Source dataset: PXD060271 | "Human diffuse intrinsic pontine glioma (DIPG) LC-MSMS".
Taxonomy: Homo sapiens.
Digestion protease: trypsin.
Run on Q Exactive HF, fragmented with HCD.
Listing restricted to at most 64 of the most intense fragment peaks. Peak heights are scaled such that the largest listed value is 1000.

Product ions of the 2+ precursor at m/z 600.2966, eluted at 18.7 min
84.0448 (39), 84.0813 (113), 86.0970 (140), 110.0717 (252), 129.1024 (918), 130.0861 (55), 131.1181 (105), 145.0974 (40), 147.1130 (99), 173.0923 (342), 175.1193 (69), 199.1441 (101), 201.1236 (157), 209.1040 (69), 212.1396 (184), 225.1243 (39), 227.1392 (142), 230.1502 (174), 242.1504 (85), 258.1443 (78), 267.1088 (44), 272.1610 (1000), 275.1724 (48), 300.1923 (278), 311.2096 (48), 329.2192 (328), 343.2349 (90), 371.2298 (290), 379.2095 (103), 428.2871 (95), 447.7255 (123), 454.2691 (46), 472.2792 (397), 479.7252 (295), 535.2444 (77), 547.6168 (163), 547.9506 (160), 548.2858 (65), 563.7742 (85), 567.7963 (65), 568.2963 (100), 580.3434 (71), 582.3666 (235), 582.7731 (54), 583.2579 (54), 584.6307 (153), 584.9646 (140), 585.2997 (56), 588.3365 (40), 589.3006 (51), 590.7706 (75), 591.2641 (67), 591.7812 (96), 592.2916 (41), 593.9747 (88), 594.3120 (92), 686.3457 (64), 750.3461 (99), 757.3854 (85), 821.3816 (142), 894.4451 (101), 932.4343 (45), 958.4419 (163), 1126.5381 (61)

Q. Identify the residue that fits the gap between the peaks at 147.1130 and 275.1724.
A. The two peaks differ by 128.0594; this matches glutamine (Q), residue mass 128.0586.

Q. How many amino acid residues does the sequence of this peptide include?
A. Peptide length = 10 residues.

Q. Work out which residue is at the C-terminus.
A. That is lysine (K).

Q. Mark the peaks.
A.
y1 +K	147.1130
y2 +Q	275.1724
y6	750.3461
y7 +A	821.3816
y8 +H	958.4419
y8++	479.7252
b2 +LQ	242.1504
b3 +H	379.2095
y1-H2O	129.1024
y1-NH3	130.0861
y2-NH3	258.1443
y6-CH4SO	686.3457
y7-CH4SO	757.3854
y8-CH4SO	894.4451
y8-CH4SO++	447.7255
y9-NH3++	535.2444
b2-NH3	225.1243
prec-CH4SO++	568.2963
prec-NH3++	591.7812
immonium E-H2O	84.0448
immonium K-NH3	84.0813
immonium L/I	86.0970
immonium H	110.0717

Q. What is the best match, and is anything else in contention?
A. {"LQHAAQM[Oxidation]EQK": 0.99}

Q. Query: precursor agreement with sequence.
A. A theoretical m/z of 600.2955 puts the error at +1.8 ppm.

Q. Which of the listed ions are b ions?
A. b2 and b3.

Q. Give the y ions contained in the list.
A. y1, y2, y6, y7 and y8.

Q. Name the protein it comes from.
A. Inositol 1,4,5-trisphosphate-gated calcium channel ITPR3 (ITPR3, Q14573), residues 93 to 102.